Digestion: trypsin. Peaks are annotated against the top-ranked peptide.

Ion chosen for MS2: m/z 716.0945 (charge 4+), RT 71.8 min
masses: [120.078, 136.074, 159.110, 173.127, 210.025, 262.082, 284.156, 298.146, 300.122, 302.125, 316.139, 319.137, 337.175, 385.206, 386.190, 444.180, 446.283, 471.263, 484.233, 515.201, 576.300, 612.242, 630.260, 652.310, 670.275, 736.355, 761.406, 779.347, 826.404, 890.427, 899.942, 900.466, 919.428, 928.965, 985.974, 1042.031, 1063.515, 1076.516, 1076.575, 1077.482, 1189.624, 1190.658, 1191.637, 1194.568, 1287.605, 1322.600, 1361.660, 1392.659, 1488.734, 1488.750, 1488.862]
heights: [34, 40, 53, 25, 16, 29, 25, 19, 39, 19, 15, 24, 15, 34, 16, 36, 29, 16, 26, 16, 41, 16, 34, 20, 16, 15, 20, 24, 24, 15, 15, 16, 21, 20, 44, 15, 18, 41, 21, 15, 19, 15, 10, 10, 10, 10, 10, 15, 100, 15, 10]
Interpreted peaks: 761.406 (y6), 890.427 (y7 +E), 1076.516 (y9 +SV), 1189.624 (y10 +I), 1488.734 (y13 +PSD), 826.404 (y14(2+) +Y), 899.942 (y15(2+) +F), 779.347 (b7), 1287.605 (y11-NH3), 736.355 (y13-NH3(2+)), 919.428 (y16-H2O(2+)), 159.110 (a2), 300.122 (internal-PSD), 136.074 (Y immonium)
Leading candidate: SVSLTC[Carbamidomethyl]MINGFYPSDISVEWEKNGK - 90%
Formula: C126H193N31O41S2 | Monoisotopic mass: 2860.3412 Da | Error: +2.7 ppm | Matched intensity: 36% | Backbone bonds with an ion: 8 of 24 | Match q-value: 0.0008 | Observed mass: 2860.349 Da | Order not shown by the fragments: S1-M7, I8-G10, P13-D15, S17-V18, W20-K25